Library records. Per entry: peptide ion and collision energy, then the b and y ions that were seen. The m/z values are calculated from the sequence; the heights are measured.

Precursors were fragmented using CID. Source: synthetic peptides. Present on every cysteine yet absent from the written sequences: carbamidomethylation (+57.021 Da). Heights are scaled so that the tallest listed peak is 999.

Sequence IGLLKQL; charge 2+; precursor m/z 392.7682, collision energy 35
[132.102] 294 y1+
[171.113] 235 b2+
[260.160] 162 y2+
[284.197] 309 b3+
[307.715] 235 y5++
[327.221] 411 b6++
[336.226] 999 y6++
[388.255] 44 y3+
[397.281] 29 b4+
[501.340] 485 y4+
[525.376] 118 b5+
[614.424] 500 y5+
[653.434] 632 b6+
[671.445] 749 y6+

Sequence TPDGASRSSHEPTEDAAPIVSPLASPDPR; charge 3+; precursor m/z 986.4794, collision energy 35
[563.250] 20 b11++
[571.283] 20 y5+
[624.851] 30 y12++
[642.321] 10 y6+
[660.370] 10 y13++
[662.300] 10 b13++
[685.326] 10 b7+
[726.821] 30 b14++
[772.358] 10 b8+
[784.335] 140 b15++
[819.853] 150 b16++
[852.457] 110 y8+
[855.372] 999 b17++
[859.390] 10 b9+
[868.447] 10 y17++
[903.898] 30 b18++
[916.973] 30 y18++
[939.489] 160 y9+
[960.440] 80 b19++
[996.449] 40 b10+
[1009.974] 140 b20++
[1038.558] 80 y10+
[1053.490] 60 b21++
[1125.492] 130 b11+
[1151.642] 20 y11+
[1158.559] 30 b23++
[1194.077] 70 b24++
[1222.545] 10 b12+
[1237.593] 50 b25++
[1248.695] 569 y12+
[1258.622] 10 y24++
[1319.732] 60 y13+
[1322.652] 20 y26++
[1323.592] 10 b13+
[1343.633] 969 b27++
[1390.769] 40 y14+
[1392.160] 30 b28++
[1505.796] 10 y15+
[1567.662] 10 b15+
[1638.699] 10 b16+
[1709.736] 50 b17+

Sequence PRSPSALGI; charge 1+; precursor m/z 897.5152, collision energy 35
[254.161] 190 b2+
[302.207] 10 y3+
[341.193] 659 b3+
[373.245] 20 y4+
[438.246] 350 b4+
[460.277] 30 y5+
[525.278] 180 b5+
[557.329] 360 y6+
[596.315] 270 b6+
[644.361] 310 y7+
[709.399] 410 b7+
[766.421] 999 b8+
[800.462] 260 y8+

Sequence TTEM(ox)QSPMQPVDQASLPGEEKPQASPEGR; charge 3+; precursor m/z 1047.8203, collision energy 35
[458.236] 30 y4+
[479.181] 20 b4+
[485.259] 20 y9++
[545.268] 40 y5+
[549.781] 20 y10++
[607.239] 20 b5+
[616.305] 10 y6+
[642.813] 10 y12++
[691.339] 599 y13++
[694.271] 80 b6+
[747.881] 80 y14++
[791.324] 100 b7+
[826.916] 90 y16++
[841.416] 170 y8+
[890.945] 90 y17++
[922.365] 30 b8+
[948.458] 150 y18++
[969.511] 40 y9+
[997.993] 10 y19++
[1098.554] 20 y10+
[1110.548] 80 y21++
[1176.068] 40 y22++
[1224.595] 999 y23++
[1227.596] 30 y11+
[1246.544] 20 b11+
[1268.111] 360 y24++
[1284.618] 10 y12+
[1361.571] 10 b12+
[1381.671] 140 y13+
[1405.658] 40 y26++
[1560.667] 10 b14+
[1760.783] 50 b16+

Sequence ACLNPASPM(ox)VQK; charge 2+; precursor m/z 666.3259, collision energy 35
[232.075] 130 b2+
[275.171] 30 y2+
[345.159] 100 b3+
[374.240] 20 y3+
[437.229] 60 y8++
[459.202] 290 b4+
[494.250] 30 y9++
[550.792] 60 y10++
[556.255] 20 b5+
[618.328] 360 y5+
[627.292] 110 b6+
[630.807] 30 y11++
[705.360] 180 y6+
[714.324] 120 b7+
[776.397] 40 y7+
[873.450] 999 y8+
[958.412] 20 b9+
[987.493] 300 y9+
[1057.480] 60 b10+
[1100.577] 130 y10+
[1185.539] 50 b11+

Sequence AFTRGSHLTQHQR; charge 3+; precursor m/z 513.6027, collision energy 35
[175.119] 97 y1+
[284.651] 32 y4++
[303.178] 129 y2+
[335.175] 97 y5++
[379.191] 612 b7++
[391.717] 483 y6++
[435.733] 451 b8++
[440.236] 290 y3+
[460.246] 64 y7++
[476.262] 129 b4+
[486.257] 580 b9++
[503.762] 64 y8++
[532.273] 161 y9++
[533.283] 64 b5+
[550.286] 129 b10++
[568.295] 483 y4+
[610.324] 64 y10++
[618.815] 97 b11++
[620.315] 193 b6+
[660.848] 226 y11++
[669.343] 999 y5+
[682.845] 161 b12++
[734.382] 64 y12++
[757.374] 580 b7+
[782.427] 161 y6+
[870.458] 97 b8+

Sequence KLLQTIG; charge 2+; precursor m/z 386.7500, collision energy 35
[189.123] 65 y2+
[242.186] 54 b2+
[292.692] 22 b5++
[349.234] 999 b6++
[355.270] 185 b3+
[418.230] 185 y4+
[483.329] 228 b4+
[531.314] 76 y5+
[584.377] 630 b5+
[697.461] 141 b6+

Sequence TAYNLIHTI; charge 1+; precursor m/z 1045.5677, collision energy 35
[370.208] 230 y3+
[450.198] 20 b4+
[483.293] 70 y4+
[563.282] 120 b5+
[596.377] 50 y5+
[676.366] 170 b6+
[710.420] 40 y6+
[813.425] 709 b7+
[873.483] 140 y7+
[914.473] 999 b8+
[944.520] 10 y8+

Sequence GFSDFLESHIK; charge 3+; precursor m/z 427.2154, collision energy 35
[205.097] 70 b2+
[437.245] 20 y7++
[494.759] 20 y8++
[538.275] 999 y9++

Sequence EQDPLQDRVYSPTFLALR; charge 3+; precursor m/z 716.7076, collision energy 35
[258.108] 34 b2+
[288.203] 34 y2+
[359.240] 135 y3+
[360.724] 51 y6++
[373.135] 17 b3+
[409.250] 626 y7++
[452.766] 339 y8++
[472.324] 203 y4+
[534.298] 169 y9++
[541.267] 68 b9++
[583.272] 34 b5+
[583.832] 17 y10++
[619.393] 254 y5+
[622.799] 68 b10++
[661.883] 135 y11++
[666.315] 85 b11++
[720.440] 51 y6+
[783.425] 322 y13++
[817.493] 999 y7+
[826.358] 17 b7+
[839.967] 34 y14++
[888.494] 694 y15++
[904.525] 745 y8+
[930.960] 17 b16++
[946.007] 610 y16++
[982.459] 51 b8+
[987.502] 17 b17++
[1067.588] 474 y9+
[1166.657] 34 y10+

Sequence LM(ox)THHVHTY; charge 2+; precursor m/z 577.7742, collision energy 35
[182.081] 62 y1+
[261.127] 83 b2+
[283.129] 500 y2+
[362.174] 62 b3+
[397.191] 42 y6++
[420.188] 520 y3+
[436.713] 583 b7++
[447.714] 166 y7++
[487.237] 999 b8++
[499.233] 270 b4+
[519.256] 146 y4+
[521.232] 125 y8++
[636.292] 354 b5+
[656.315] 312 y5+
[735.361] 666 b6+
[793.374] 146 y6+
[872.420] 728 b7+
[894.422] 375 y7+

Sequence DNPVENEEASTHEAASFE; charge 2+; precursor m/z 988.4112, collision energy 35
[295.129] 114 y2+
[327.130] 52 b3+
[382.161] 104 y3+
[426.198] 62 b4+
[453.198] 156 y4+
[524.235] 42 y5+
[525.230] 42 y10++
[555.241] 83 b5+
[653.278] 62 y6+
[654.273] 10 y12++
[662.276] 42 b12++
[669.284] 62 b6+
[711.294] 31 y13++
[726.797] 104 b13++
[762.316] 94 b14++
[775.816] 31 y14++
[790.337] 270 y7+
[798.326] 416 b7+
[825.350] 10 y15++
[841.350] 749 b16++
[873.876] 999 y16++
[891.384] 229 y8+
[914.885] 916 b17++
[927.369] 156 b8+
[930.898] 270 y17++
[978.416] 416 y9+
[998.406] 94 b9+
[1049.453] 281 y10+
[1085.438] 62 b10+
[1178.496] 177 y11+
[1186.486] 31 b11+
[1307.539] 114 y12+
[1323.545] 62 b12+
[1421.582] 219 y13+
[1452.587] 83 b13+
[1523.625] 541 b14+
[1550.624] 146 y14+
[1594.662] 687 b15+
[1681.694] 281 b16+

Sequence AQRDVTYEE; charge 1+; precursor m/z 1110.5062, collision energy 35
[356.204] 30 b3+
[471.231] 130 b4+
[570.299] 30 b5+
[671.347] 30 b6+
[834.410] 110 b7+
[911.411] 90 y7+
[963.453] 999 b8+
[1039.469] 20 y8+

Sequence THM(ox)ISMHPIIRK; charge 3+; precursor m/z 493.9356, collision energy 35
[193.578] 10 b3++
[239.114] 272 b2+
[250.120] 40 b4++
[303.214] 20 y2+
[313.721] 404 y5++
[382.250] 71 y6++
[386.149] 71 b3+
[416.298] 91 y3+
[427.686] 242 b7++
[447.771] 20 y7++
[476.212] 202 b8++
[499.233] 40 b4+
[529.382] 61 y4+
[547.829] 111 y9++
[586.265] 20 b5+
[589.296] 373 b10++
[621.346] 999 y10++
[626.435] 616 y5+
[667.347] 30 b11++
[689.876] 20 y11++
[717.306] 81 b6+
[763.494] 20 y6+
[854.365] 101 b7+